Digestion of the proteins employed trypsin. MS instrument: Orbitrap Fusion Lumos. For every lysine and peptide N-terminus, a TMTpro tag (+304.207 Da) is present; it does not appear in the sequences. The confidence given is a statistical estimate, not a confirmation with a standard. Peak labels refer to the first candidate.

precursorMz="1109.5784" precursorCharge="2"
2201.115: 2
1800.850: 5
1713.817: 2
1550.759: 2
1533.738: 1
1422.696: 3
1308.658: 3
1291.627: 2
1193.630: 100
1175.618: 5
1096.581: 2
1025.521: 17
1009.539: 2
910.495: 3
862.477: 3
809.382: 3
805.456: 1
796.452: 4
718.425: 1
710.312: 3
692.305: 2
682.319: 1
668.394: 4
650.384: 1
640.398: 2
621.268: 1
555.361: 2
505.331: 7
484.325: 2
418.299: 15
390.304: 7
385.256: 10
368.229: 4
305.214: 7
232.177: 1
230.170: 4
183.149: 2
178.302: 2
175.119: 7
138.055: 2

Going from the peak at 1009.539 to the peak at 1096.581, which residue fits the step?
The residue mass of serine (S) is 87.032, which matches the gap of 87.042.

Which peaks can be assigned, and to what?
mz,ion
1193.630,y11+
1025.521,b6+
418.299,b1+
385.256,y3+
390.304,a1+
305.214,tag ion
175.119,y1+
505.331,b2+
1175.618,y11-H2O+
1800.850,y16+
668.394,b3+
368.229,y3-NH3+
796.452,b4+
862.477,y8+
1308.658,y12+
910.495,b5+
1422.696,y13+
640.398,a3+
1550.759,y14+
1713.817,y15+
484.325,y4+
1009.539,y9+
1291.627,y12-NH3+
1096.581,y10+
555.361,y5+
805.456,y7+
718.425,y6+
650.384,b3-H2O+
1533.738,y14-NH3+

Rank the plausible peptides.
LSYQNDPSFGSYAVPIR
ID confidence: 99%

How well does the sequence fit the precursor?
Theory gives m/z 1109.5768; the error is then +1.4 ppm.